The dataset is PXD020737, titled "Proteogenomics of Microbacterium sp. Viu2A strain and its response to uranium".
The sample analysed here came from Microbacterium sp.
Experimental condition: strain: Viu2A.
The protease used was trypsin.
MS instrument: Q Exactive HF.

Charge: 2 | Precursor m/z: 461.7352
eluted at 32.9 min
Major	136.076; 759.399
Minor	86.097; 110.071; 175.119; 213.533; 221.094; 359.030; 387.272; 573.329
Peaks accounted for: 175.119 y1 +R; 387.272 y3 +IV; 573.329 y5 +GE; 759.399 y7 +GE; 221.094 b2 +YG; 86.097 imm L/I; 136.076 imm Y
Peptide call: YGEGEIVR
Est. probability: 99%
Not ruled out: none close
Modified residues: none | Chemical formula: C40H63N11O14 | Precursor mass error: +0.3 ppm | Intensity explained: 86% | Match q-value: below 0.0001 | Observed mass: 921.456 Da